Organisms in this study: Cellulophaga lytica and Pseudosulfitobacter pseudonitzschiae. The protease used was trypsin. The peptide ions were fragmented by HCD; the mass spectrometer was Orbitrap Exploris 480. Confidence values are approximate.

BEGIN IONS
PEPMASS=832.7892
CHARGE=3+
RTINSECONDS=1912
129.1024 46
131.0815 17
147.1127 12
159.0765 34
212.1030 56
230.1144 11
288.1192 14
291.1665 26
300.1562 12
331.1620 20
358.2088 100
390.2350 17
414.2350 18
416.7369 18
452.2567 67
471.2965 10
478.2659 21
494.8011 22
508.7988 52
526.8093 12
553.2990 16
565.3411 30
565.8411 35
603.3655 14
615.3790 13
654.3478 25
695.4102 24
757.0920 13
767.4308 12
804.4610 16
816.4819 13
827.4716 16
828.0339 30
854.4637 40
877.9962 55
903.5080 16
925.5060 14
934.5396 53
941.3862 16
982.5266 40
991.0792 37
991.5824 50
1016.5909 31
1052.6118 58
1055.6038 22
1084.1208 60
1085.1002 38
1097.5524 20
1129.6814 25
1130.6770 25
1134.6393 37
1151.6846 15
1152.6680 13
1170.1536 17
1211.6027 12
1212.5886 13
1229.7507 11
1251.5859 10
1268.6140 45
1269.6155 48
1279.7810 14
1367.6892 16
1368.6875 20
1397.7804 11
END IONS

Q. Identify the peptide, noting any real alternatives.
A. GEKVPHLAAIIVGNDGASLTYVGSK
Match confidence: 0.99

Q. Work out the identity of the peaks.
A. 452.2567 -> b9^2+; 508.7988 -> b10^2+; 1269.6155 -> y13 isotope; 129.1024 -> y1-H2O; 1268.6140 -> y13; 854.4637 -> y8; 982.5266 -> y10; 565.8411 -> b11^2+ isotope; 159.0765 -> a2; 1016.5909 -> b10; 565.3411 -> b11^2+; 291.1665 -> y3; 1130.6770 -> b11 isotope; 1129.6814 -> b11; 654.3478 -> y6; 1368.6875 -> y14 isotope; 1097.5524 -> y11; 416.7369 -> b8^2+; 414.2350 -> b4; 390.2350 -> y4; 903.5080 -> b9; 553.2990 -> y5; 1367.6892 -> y14; 603.3655 -> int. PHLAAI; 925.5060 -> y9; 1211.6027 -> y12; 767.4308 -> y7; 147.1127 -> y1; 1251.5859 -> y13-NH3

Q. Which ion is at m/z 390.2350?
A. The ion at m/z 390.2350 is y4, corresponding to the last 4 residues (VGSK), charge 1+.

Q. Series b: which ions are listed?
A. b4, b8, b9, b10 and b11.